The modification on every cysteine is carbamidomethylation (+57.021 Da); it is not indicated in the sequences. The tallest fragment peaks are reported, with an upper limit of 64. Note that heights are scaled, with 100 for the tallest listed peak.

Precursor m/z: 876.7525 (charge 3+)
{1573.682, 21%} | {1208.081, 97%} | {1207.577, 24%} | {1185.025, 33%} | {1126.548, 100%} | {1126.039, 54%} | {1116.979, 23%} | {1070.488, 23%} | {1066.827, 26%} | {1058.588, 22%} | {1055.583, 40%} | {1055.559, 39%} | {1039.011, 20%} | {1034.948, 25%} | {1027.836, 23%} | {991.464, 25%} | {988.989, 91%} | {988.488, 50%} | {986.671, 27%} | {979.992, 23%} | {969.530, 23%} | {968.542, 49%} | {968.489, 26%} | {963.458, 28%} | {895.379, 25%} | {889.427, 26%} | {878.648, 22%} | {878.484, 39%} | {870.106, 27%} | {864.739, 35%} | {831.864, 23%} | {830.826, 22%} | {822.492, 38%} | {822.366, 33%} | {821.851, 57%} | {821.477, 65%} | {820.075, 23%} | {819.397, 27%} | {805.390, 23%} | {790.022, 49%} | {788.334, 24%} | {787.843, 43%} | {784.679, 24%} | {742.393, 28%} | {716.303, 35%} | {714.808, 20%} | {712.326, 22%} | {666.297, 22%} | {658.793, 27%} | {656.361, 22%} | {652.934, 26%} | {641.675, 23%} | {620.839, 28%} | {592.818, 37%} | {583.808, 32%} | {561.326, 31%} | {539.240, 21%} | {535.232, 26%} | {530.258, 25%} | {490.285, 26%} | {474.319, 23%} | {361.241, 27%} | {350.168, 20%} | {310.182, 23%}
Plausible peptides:
1) DVYSSTPTHDDVQQSFFLAETLK | 99%
Modifications: none
Intensity explained: 42%
Cleavages seen: 13 of 22
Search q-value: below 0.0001
Organism: Homo sapiens
Labelled peaks:
* 361.241 = y3
* 490.285 = y4
* 561.326 = y5
* 821.477 = y7
* 968.542 = y8
* 1055.583 = y9
* 656.361 = y11++
* 889.427 = y15++
* 988.488 = y17++
* 1039.011 = y18++
* 1126.039 = y20++
* 1207.577 = y21++
* 805.390 = y21+++
* 1573.682 = b14
* 1185.025 = b21++
* 583.808 = y10-NH3++
* 979.992 = y17-NH3++
* 714.808 = b13-NH3++
* 821.851 = b15-H2O++
* 895.379 = b16-H2O++
* 350.168 = a3
* 988.989 = y17++ iso1
* 1126.548 = y20++ iso1

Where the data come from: The sample is from Homo sapiens. Sample conditions: material: esophagogastric junction tissue. Protein cleavage by trypsin. These spectra were measured on autoflex.